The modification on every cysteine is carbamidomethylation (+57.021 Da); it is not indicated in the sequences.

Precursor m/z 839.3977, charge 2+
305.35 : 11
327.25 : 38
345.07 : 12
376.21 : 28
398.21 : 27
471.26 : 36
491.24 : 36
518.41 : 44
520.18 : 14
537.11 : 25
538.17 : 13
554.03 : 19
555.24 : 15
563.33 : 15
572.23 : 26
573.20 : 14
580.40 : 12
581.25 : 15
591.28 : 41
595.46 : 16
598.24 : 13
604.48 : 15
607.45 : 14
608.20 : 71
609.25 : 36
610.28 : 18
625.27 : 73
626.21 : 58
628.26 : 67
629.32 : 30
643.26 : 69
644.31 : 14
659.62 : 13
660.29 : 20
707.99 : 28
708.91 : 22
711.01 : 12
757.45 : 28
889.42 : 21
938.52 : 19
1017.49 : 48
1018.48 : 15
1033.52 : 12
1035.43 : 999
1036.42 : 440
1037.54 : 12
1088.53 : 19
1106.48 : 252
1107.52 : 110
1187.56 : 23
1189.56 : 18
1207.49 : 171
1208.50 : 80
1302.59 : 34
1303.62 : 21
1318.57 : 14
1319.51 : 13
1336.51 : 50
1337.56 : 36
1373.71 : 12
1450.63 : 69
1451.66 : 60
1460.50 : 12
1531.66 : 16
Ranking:
#1 NINETAPYFHDASAK, confident
Mods: none | Monoisotopic mass: 1676.7794 Da | Matched intensity: 78% | Cleavages seen: 9 of 14 | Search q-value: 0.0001 | Order not fixed by the main ion series: N1-I2, P7-F9, A12-A14
Annotated peaks:
305.35 : 11 none
327.25 : 38 none
345.07 : 12 none
376.21 : 28 y_4
398.21 : 27 none
471.26 : 36 b_4
491.24 : 36 y_5
518.41 : 44 y_9 2+
520.18 : 14 none
537.11 : 25 none
538.17 : 13 none
554.03 : 19 none
555.24 : 15 none
563.33 : 15 none
572.23 : 26 b_5
573.20 : 14 none
580.40 : 12 none
581.25 : 15 none
591.28 : 41 none
595.46 : 16 none
598.24 : 13 none
604.48 : 15 none
607.45 : 14 none
608.20 : 71 none
609.25 : 36 none
610.28 : 18 none
625.27 : 73 b_6-H2O
626.21 : 58 none
628.26 : 67 y_6
629.32 : 30 y_6 iso1
643.26 : 69 b_6
644.31 : 14 b_6 iso1
659.62 : 13 none
660.29 : 20 none
707.99 : 28 none
708.91 : 22 none
711.01 : 12 none
757.45 : 28 none
889.42 : 21 none
938.52 : 19 none
1017.49 : 48 y_9-H2O
1018.48 : 15 none
1033.52 : 12 none
1035.43 : 999 y_9
1036.42 : 440 y_9 iso1
1037.54 : 12 none
1088.53 : 19 none
1106.48 : 252 y_10
1107.52 : 110 y_10 iso1
1187.56 : 23 b_10
1189.56 : 18 none
1207.49 : 171 y_11
1208.50 : 80 y_11 iso1
1302.59 : 34 b_11
1303.62 : 21 b_11 iso1
1318.57 : 14 none
1319.51 : 13 none
1336.51 : 50 y_12
1337.56 : 36 y_12 iso1
1373.71 : 12 none
1450.63 : 69 y_13
1451.66 : 60 y_13 iso1
1460.50 : 12 none
1531.66 : 16 b_14

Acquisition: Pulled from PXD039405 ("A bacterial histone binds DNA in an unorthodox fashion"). Sample details: organism: Bdellovibrio bacteriovorus; material: cells; extract: sucrose gradient top fraction (soluble cytosolic proteins); method: LTQ Orbitrap Velos, CID, 120 min stepped gradient. Proteins were cut into peptides with trypsin. Precursors were fragmented using CID. The fragment scans are low resolution (about ±0.5 m/z).